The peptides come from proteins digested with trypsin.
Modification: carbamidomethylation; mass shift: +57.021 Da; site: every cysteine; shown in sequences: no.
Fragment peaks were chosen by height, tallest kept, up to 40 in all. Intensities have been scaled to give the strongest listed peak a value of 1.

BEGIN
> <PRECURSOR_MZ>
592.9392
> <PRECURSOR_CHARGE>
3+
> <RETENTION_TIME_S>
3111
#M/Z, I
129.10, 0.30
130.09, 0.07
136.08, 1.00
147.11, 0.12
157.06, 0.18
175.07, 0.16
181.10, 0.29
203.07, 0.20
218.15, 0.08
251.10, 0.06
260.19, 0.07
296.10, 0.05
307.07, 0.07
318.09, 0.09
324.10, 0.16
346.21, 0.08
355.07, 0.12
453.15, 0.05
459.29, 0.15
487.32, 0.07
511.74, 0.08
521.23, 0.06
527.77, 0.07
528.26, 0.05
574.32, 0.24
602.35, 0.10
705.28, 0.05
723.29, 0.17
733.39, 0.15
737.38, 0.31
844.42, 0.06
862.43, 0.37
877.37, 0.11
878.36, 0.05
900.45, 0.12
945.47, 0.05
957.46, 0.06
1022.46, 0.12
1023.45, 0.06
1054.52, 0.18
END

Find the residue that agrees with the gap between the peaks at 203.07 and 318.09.
The gap amounts to 115.02; the matching residue is aspartate (D) at residue mass 115.03.

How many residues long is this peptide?
Length: 15 residues.

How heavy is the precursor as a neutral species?
1775.796 Da, obtained as 3 × (m/z − 1.00728).

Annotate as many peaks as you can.
mz,ion
147.11,y(1)
218.15,y(2)
346.21,y(3)
459.29,y(4)
574.32,y(5)
737.38,y(6)
900.45,y(7)
957.46,y(8)
1054.52,y(9)
527.77,y(9)^2
203.07,b(2)
318.09,b(3)
723.29,b(6)
877.37,b(8)
129.10,y(1)-H2O
130.09,y(1)-NH3
705.28,b(6)-H2O
175.07,a(2)
521.23,internal DYKN
136.08,imm. Y

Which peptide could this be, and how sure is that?
SDDYKNPGYYDIQAK - 0.99

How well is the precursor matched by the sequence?
The theoretical value, m/z 592.9407, yields a relative error of -2.5 ppm.

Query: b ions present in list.
b2, b3, b6 and b8.

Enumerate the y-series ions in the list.
y1, y2, y3, y4, y5, y6, y7, y8 and y9.